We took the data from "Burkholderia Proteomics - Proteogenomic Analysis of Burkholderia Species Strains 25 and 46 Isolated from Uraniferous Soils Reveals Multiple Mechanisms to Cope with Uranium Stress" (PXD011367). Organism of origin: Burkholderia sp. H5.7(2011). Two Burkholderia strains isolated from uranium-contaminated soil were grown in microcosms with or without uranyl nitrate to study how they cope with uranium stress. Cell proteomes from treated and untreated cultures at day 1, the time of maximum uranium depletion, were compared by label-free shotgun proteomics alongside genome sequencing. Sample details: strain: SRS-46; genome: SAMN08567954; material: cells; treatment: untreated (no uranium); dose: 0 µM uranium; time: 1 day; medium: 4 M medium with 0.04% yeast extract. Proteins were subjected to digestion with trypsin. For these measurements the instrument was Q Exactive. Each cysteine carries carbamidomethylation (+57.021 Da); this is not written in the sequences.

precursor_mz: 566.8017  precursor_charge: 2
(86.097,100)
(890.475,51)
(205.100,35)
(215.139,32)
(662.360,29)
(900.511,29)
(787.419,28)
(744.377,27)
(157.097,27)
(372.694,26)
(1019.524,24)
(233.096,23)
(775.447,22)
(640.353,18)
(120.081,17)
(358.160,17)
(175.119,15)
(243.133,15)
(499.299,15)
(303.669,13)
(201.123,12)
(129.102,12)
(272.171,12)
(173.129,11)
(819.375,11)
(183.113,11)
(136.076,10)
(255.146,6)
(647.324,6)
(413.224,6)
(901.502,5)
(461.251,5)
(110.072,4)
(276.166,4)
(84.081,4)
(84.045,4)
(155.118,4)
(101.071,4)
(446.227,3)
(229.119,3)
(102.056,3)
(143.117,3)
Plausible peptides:
1. IEDLYNLPR (high, 99%)
Error: -3.2 ppm
Matched intensity: 53%
Bond coverage: 7 of 8
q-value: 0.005
Protein match: Malate synthase G (glcB, A0A8I1APY6)
Stretches of unproven order: N6-L7
Fragment matches: 84.05 [imm(E-H2O)], 86.10 [imm(L/I)], 102.06 [imm(E)], 136.08 [imm(Y)], 175.12 [y1], 201.12 [int(DL-CO)], 215.14 [a2], 229.12 [int(DL)], 243.13 [b2], 255.15 [y2-NH3], 272.17 [y2], 358.16 [b3], 499.30 [y4], 662.36 [y5], 775.45 [y6], 890.48 [y7], 1019.52 [y8]